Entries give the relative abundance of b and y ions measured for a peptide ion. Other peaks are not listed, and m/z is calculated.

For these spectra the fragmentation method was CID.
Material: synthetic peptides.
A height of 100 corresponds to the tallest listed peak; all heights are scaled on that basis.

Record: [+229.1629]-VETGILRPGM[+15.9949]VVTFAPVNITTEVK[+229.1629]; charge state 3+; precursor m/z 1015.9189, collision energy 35
376.28	30	y1
475.34	20	y2
604.39	20	y3
615.37	10	y9²⁺
650.37	10	b10²⁺
705.43	30	y4
729.43	20	b5
749.44	20	b12²⁺
799.96	30	b13²⁺
806.48	60	y5
842.52	20	b6
873.49	40	b14²⁺
909.01	80	b15²⁺
919.57	20	y6
998.62	30	b7
1033.61	20	y7
1064.10	40	b18²⁺
1120.64	40	b19²⁺
1171.16	30	b20²⁺
1229.73	100	y9
1286.21	30	b22²⁺
1294.74	10	y22²⁺
1300.77	20	y10
1335.74	20	b23²⁺
1359.26	30	y23²⁺
1447.84	10	y11
1817.02	10	b15

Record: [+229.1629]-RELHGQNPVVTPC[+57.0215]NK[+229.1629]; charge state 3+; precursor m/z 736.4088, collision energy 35
258.16	1	b2²⁺
325.68	1	y3²⁺
374.20	16	y4²⁺
376.28	7	y1
383.23	4	b4²⁺
386.27	2	b1
411.74	2	b5²⁺
424.73	5	y5²⁺
474.26	2	y6²⁺
475.77	7	b6²⁺
490.32	8	y2
515.31	4	b2
523.80	8	y7²⁺
532.79	40	b7²⁺
572.32	6	y8²⁺
581.32	19	b8²⁺
628.40	8	b3
629.34	3	y9²⁺
630.85	74	b9²⁺
650.35	9	y3
680.39	93	b10²⁺
693.37	10	y10²⁺
721.88	100	y11²⁺
730.91	2	b11²⁺
747.40	69	y4
765.46	5	b4
790.41	6	y12²⁺
822.48	1	b5
846.96	2	y13²⁺
848.45	39	y5
859.45	2	b13²⁺
911.48	2	y14²⁺
916.48	7	b14²⁺
947.52	20	y6
950.54	3	b6
1046.59	2	y7
1064.58	7	b7
1143.64	10	y8
1257.68	1	y9
1260.70	1	b9
1359.77	2	b10
1442.76	3	y11
1460.82	3	b11

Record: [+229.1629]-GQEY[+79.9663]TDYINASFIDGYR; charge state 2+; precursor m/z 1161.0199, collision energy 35
395.20	53	y3
415.25	5	b2
510.23	6	y4
544.29	10	b3
578.29	1	y10²⁺
623.31	6	y5
717.34	3	y12²⁺
767.86	2	y13²⁺
770.38	13	y6
787.32	8	b4
857.42	19	y7
888.37	6	b5
889.38	5	y14²⁺
928.45	20	y8
1003.40	100	b6
1017.93	3	y16²⁺
1042.50	39	y9
1166.46	9	b7
1279.54	32	b8
1318.64	88	y11
1393.59	19	b9
1433.67	6	y12
1464.62	17	b10
1534.72	10	y13
1551.66	2	b11
1698.72	4	b12
1777.75	6	y14
1811.81	8	b13
1926.84	55	b14
1983.86	1	b15

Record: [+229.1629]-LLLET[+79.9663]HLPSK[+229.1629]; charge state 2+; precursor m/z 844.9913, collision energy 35
343.25	40	b1
376.28	90	y1
405.76	4	y5²⁺
456.34	73	b2
463.31	12	y2
560.36	100	y3
569.42	25	b3
613.84	22	b8²⁺
617.33	12	y8²⁺
657.36	52	b9²⁺
673.44	56	y4
698.46	37	b4
810.50	56	y5
879.48	6	b5
991.52	5	y6
1016.54	6	b6
1120.56	11	y7
1129.62	43	b7
1226.67	6	b8
1233.64	21	y8
1313.71	17	b9
1346.73	28	y9

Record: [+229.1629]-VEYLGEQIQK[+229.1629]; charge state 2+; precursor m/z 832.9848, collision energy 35
329.24	29	b1
376.28	31	y1
437.76	6	y5²⁺
458.28	77	b2
504.33	34	y2
604.35	14	y8²⁺
617.42	51	y3
621.34	63	b3
668.87	3	y9²⁺
734.43	74	b4
745.48	54	y4
791.45	40	b5
874.52	20	y5
920.49	46	b6
931.54	100	y6
1044.63	54	y7
1048.55	49	b7
1161.64	29	b8
1207.69	49	y8
1289.69	20	b9
1336.73	37	y9